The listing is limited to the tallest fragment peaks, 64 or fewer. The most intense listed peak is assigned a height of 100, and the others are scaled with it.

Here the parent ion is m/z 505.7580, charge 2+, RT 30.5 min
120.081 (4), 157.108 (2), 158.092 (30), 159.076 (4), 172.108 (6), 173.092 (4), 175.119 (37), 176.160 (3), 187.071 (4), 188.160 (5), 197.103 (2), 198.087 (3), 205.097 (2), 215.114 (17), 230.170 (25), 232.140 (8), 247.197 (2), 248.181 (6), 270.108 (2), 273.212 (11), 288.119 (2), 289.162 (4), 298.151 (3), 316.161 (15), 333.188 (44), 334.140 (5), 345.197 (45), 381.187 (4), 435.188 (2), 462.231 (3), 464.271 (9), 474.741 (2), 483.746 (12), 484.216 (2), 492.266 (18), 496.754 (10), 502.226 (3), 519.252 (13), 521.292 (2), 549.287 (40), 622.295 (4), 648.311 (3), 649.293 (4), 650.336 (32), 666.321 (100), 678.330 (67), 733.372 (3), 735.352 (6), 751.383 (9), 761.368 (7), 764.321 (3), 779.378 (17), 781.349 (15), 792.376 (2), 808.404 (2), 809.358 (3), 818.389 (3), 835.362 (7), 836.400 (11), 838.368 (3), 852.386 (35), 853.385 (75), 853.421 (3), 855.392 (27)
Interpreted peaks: 175.119 is y1 +R | 232.140 is y2 +G | 333.188 is y3 +T | 462.231 is y4 +E | 519.252 is y5 +G | 666.321 is y6 +F | 345.197 is b1 +(tmt)-D | 492.266 is b2 +F | 549.287 is b3 +G | 678.330 is b4 +E | 779.378 is b5 +T | 836.400 is b6 +G | 157.108 is y1-H2O | 158.092 is y1-NH3 | 215.114 is y2-NH3 | 316.161 is y3-NH3 | 502.226 is y5-NH3 | 648.311 is y6-H2O | 649.293 is y6-NH3 | 761.368 is b5-H2O | 818.389 is b6-H2O | 464.271 is a2 | 521.292 is a3 | 650.336 is a4 | 751.383 is a5 | 808.404 is a6 | 496.754 is precursor-H2O(2+) | 159.076 is int TG | 187.071 is int GE | 205.097 is int FG | 270.108 is int GET-H2O | 288.119 is int GET | 334.140 is int FGE | 435.188 is int FGET | 120.081 is immonium F | 230.170 is cleaved tag
Peptide candidates:
1. (tmt)-DFGETGR (prob. 99%)
Mods: a TMT 6/10/11-plex tag on the N-terminus
Chemical formula: C40[13C]4H68N11[15N]O15
Precursor mass error: -1.7 ppm
Bonds covered: 6 of 6
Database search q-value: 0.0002
Residues whose order the peaks leave open: none

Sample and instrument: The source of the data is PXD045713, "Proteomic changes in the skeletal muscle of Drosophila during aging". The sample under study is from Drosophila melanogaster. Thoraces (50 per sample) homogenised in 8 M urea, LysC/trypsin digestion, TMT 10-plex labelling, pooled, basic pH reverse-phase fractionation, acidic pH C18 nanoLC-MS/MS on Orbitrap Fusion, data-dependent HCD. Sample conditions: run type: fraction series; strain: w1118; material: thorax (skeletal muscle), male; mixed conditions: age 1 week and 8 weeks; fraction: 2. The peptides result from digestion with trypsin. How were the spectra acquired? On Orbitrap Fusion, using HCD.